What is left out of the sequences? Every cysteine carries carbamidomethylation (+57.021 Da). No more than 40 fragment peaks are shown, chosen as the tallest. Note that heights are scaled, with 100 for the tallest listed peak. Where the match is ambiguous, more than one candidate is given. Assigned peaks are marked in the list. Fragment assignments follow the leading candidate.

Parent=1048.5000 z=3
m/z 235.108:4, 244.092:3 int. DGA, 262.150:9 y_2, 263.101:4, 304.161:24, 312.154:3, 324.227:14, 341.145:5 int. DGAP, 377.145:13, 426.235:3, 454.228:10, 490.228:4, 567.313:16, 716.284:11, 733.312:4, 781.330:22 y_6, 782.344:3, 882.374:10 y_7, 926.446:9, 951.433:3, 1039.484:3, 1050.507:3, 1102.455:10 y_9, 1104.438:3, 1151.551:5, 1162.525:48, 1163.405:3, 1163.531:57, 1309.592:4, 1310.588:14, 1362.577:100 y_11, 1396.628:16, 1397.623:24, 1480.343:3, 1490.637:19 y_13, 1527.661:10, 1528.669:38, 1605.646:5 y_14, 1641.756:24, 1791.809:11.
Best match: RHDLKELRDFDLDGAPYGYTPFCDSR
Match confidence: 90%
Mods: only the fixed ones
Monoisotopic mass: 3142.4567 Da
Explained intensity: 32%
Cleavages seen: 7 of 25
Organism: Homo sapiens
Neutral mass: 3142.478 Da

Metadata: The material is from Homo sapiens. Sample details: strain: primary adipose-derived stem cells; medium: StemPro E8 serum- and albumin-free medium; time: 24 h preconditioning; method: nanoUPLC C18 reversed phase, Q Exactive Plus, positive mode, label-free. Fragmented using HCD.